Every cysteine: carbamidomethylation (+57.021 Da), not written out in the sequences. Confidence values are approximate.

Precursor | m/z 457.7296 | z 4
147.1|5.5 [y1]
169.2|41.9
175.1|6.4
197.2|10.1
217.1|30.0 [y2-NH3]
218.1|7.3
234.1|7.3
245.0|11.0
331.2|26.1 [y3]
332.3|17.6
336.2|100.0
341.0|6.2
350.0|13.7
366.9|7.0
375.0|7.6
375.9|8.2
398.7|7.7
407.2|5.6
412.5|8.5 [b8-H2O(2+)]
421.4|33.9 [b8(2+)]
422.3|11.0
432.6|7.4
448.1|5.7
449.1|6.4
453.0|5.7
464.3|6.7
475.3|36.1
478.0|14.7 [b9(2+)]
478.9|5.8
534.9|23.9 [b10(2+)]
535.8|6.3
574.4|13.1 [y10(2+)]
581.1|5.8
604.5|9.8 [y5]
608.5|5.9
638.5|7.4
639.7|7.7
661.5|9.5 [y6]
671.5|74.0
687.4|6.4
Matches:
* RATHGGTCLNVGCIPSK	99%
Molecular formula: C74H126N26O24S2
Share of listed intensity explained: 28%
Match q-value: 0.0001
Precursor neutral mass: 1826.889 Da

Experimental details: The analysed material came from Methylorubrum extorquens PA1. Sample conditions: strain: PA1; material: bacterial cells. The digesting enzyme was trypsin. Mass spectrometer Orbitrap Fusion, fragmentation HCD. The fragment scans are low resolution (about ±0.5 m/z).